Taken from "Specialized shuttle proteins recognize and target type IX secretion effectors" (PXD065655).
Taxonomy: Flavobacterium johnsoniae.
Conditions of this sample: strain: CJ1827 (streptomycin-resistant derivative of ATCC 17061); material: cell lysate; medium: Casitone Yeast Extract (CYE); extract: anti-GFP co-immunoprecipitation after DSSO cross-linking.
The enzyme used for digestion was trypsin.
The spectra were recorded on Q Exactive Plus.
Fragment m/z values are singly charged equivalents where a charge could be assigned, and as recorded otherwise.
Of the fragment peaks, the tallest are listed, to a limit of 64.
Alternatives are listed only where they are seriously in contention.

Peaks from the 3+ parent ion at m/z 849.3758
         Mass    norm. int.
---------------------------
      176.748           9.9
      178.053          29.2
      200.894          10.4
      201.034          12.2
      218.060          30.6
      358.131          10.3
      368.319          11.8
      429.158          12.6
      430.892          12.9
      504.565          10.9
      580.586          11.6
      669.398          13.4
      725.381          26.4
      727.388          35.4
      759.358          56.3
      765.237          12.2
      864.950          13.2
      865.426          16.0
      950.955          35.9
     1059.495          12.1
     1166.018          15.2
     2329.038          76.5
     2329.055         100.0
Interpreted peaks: 2329.055 y22, 950.955 y18^2+, 218.060 b2, 669.398 y7, 864.950 y16^2+
ID: GC(+57.02)PDTDGDGIADKD(+57.02)DKC(+57.02)PTVAGPK
Confidence: 10%
Also possible: GC(+57.02)PDTDGDGIADKDD(+57.02)KC(+57.02)PTVAGPK, 10%; GC(+57.02)PDTDGDGIAD(+57.02)KDDKC(+57.02)PTVAGPK, 10%; GC(+57.02)PDTDGD(+57.02)GIADKDDKC(+57.02)PTVAGPK, 10%
Too few site-determining ions to place the modification firmly.